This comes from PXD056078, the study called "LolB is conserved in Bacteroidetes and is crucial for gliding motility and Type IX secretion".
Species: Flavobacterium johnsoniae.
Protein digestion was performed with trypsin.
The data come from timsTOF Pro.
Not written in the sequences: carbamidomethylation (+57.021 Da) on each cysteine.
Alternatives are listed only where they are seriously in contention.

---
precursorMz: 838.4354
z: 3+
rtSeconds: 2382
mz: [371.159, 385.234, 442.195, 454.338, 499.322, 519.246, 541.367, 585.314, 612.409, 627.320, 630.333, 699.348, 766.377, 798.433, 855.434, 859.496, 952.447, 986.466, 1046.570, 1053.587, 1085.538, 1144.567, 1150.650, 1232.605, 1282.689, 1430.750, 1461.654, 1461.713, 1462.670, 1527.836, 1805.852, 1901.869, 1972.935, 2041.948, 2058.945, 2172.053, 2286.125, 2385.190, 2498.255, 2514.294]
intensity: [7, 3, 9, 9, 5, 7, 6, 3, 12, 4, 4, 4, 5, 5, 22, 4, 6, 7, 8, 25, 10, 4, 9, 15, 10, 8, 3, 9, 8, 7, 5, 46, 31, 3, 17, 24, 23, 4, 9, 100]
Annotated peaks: 442.195: int. PSADA | 454.338: b4 | 541.367: b5 | 612.409: b6 | 699.348: y6 | 766.377: y14^2 | 855.434: y8 | 986.466: y9 | 1053.587: b11 | 1085.538: y10 | 1150.650: b12 | 1232.605: y11 | 1527.836: b15 | 1901.869: y18 | 1972.935: y19 | 2041.948: y20-H2O | 2286.125: y22 | 2385.190: y23
Best candidate: KVIISAPSADAPMFVMGVNHETAK (confidence 99%)
Monoisotopic mass: 2512.2818 Da | Share of listed intensity explained: 49% | Backbone bonds with an ion: 13 of 23 | Precursor neutral mass: 2512.284 Da | Stretches of unproven order: P7-D10, G17-V18, N19-K24